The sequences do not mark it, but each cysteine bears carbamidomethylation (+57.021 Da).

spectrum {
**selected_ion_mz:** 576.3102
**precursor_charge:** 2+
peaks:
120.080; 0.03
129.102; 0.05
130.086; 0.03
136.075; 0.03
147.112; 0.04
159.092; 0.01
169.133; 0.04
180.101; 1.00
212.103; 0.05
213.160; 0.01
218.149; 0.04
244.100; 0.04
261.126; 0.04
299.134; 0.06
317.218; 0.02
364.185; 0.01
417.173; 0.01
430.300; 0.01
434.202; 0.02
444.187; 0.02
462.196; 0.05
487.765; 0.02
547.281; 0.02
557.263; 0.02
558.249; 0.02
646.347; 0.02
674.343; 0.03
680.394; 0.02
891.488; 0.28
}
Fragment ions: 147.112 (y1 +K), 218.149 (y2 +A), 317.218 (y3 +V), 430.300 (y4 +L), 680.394 (y6 +SY), 891.488 (y8 +PN), 261.126 (b2 +IM[Oxidation]), 129.102 (y1-H2O), 130.086 (y1-NH3), 299.134 (PNS internal), 364.185 (SYL internal), 462.196 (PNSY internal), 674.343 (PNSYLV internal), 136.075 (Imm-Y)
Putative peptide: IM[Oxidation]PNSYLVAK [99%]
Chemical formula: C52H86N12O15S; Calculated mass: 1150.6056 Da; Precursor mass error: +0.2 ppm; Intensity explained: 35%; From protein: Squalene monooxygenase (DASC09_031670, A0AAV5QMT2); Residues: 309-318; Measured neutral mass: 1150.606 Da; Stretches of unproven order: I1-M2, P3-N4, S5-Y6

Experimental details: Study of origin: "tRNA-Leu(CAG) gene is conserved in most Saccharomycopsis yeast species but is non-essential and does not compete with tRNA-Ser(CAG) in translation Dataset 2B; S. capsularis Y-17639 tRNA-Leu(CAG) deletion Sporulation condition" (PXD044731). Taxonomy: Saccharomycopsis capsularis. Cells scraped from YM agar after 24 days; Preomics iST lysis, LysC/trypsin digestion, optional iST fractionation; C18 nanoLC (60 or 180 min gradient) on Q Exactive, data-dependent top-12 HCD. Experimental condition: strain: NRRL Y-17639; genotype: tRNA-Leu(CAG) deletion; material: cells; treatment: sporulation condition; medium: YM agar; time: 24 days at 25 °C. Cleavage enzyme: trypsin. These spectra were measured on Q Exactive. Processing: isotope clusters collapsed and converted to charge 1; other peaks left as measured.